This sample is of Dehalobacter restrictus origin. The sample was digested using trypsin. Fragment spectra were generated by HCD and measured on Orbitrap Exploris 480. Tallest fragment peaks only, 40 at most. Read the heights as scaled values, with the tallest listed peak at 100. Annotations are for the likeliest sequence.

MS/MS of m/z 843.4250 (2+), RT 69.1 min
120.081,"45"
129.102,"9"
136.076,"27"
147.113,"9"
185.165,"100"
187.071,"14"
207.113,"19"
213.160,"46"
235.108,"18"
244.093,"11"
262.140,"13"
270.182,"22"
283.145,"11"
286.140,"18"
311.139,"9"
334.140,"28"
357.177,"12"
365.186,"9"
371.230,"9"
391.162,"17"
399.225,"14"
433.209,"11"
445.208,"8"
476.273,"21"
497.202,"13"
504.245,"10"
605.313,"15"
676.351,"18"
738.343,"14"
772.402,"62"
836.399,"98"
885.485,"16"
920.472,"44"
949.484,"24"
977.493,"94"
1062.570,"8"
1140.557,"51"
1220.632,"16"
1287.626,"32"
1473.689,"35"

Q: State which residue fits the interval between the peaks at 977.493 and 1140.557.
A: The separation is 163.064, consistent with tyrosine (Y) at residue mass 163.063.

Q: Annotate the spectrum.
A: 147.113 y1 +K, 262.140 y2 +D, 476.273 y4 +TL, 605.313 y5 +E, 676.351 y6 +A, 920.472 y8 +PF, 977.493 y9 +G, 1140.557 y10 +Y, 1287.626 y11 +F, 1473.689 y13 +GE, 213.160 b2 +IV, 270.182 b3 +G, 399.225 b4 +E, 129.102 y1-18, 185.165 a2, 371.230 a4, 187.071 int. GE, 283.145 int. FY-28, 286.140 int. VGE, 311.139 int. FY, 334.140 int. GEF, 433.209 int. VGEF, 445.208 int. PFAE, 497.202 int. GEFY, 120.081 imm F, 136.076 imm Y

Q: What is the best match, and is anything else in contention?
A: IVGEFYGPFAETLDK [99%]

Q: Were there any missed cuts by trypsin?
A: Missed sites: 0.